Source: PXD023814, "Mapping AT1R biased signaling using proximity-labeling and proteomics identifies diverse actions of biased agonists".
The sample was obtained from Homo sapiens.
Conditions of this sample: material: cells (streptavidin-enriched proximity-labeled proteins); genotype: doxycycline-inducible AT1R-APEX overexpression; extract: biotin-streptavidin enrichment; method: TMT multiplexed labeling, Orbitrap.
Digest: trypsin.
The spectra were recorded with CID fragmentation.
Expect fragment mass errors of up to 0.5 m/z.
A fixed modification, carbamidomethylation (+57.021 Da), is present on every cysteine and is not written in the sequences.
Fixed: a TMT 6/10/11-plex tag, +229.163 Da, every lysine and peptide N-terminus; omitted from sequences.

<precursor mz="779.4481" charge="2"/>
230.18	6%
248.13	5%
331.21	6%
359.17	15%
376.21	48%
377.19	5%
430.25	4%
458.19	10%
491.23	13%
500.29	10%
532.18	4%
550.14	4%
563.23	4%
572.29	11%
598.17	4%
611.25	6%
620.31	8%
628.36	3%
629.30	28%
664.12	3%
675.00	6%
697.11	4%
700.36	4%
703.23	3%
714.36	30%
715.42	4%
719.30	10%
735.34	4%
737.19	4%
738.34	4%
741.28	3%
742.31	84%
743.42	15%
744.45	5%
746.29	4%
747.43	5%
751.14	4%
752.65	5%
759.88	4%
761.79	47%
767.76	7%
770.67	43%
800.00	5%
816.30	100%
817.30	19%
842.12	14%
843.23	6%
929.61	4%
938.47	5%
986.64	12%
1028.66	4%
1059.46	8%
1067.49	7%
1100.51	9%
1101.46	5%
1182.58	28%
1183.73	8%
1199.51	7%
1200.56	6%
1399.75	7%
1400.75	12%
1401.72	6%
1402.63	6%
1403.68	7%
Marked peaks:
  331.21 a1
  359.17 b1
  376.21 y1
  377.19 y1 iso1
  430.25 a2
  458.19 b2
  491.23 y2
  572.29 b3
  611.25 b4-H2O
  620.31 y3
  629.30 b4
  714.36 a5
  719.30 y4
  742.31 b5
  743.42 b5 iso1
  770.67 prec-H2O²⁺
  816.30 y5
  817.30 y5 iso1
  929.61 y6
  938.47 b7
  986.64 y7
  1067.49 b8
  1100.51 y8
  1101.46 y8 iso1
  1182.58 b9
  1183.73 b9 iso1
Rank 1: EVNGIPVEDK [almost certain, 99%]
Modified residues: only the fixed ones
Formula: C63[13C]8H118N14[15N]2O22
Intensity explained: 68%
Cleavages seen: 9 of 9
Observed mass: 1556.882 Da
Residues the ladder does not order: none